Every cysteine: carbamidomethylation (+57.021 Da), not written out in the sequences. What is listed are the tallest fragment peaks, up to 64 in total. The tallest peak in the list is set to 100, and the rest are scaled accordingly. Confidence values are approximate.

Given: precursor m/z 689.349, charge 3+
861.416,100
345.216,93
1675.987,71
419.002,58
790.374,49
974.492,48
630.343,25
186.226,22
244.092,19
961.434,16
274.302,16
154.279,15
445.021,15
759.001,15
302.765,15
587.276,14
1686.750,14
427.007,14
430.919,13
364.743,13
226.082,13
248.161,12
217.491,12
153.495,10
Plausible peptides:
#1 ENIFTMAATLLACGIDPTK, probable
Molecular formula: C90H148N22O29S2; Share of listed intensity explained: 56%; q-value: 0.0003; Protein match: Tryptophan--tRNA ligase, mitochondrial (TrpRS-m, Q9VVL8); Species: Drosophila melanogaster; Order not shown by the fragments: E1-N2, I3-L10, G14-D16, T18-K19
Peak assignments:
861.416 y8
345.216 y3
790.374 y7
974.492 y9
630.343 y6
244.092 b2
961.434 b9-H2O
587.276 b5-H2O
226.082 b2-H2O
248.161 y2

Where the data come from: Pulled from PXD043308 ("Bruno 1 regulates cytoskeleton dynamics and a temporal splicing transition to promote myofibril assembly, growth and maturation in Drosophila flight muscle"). In terms of species, the sample is from Drosophila melanogaster. Sample details: material: flight muscle. The protein sample was treated with trypsin for digestion. The peptide ions were fragmented by HCD; the mass spectrometer was Q Exactive HF.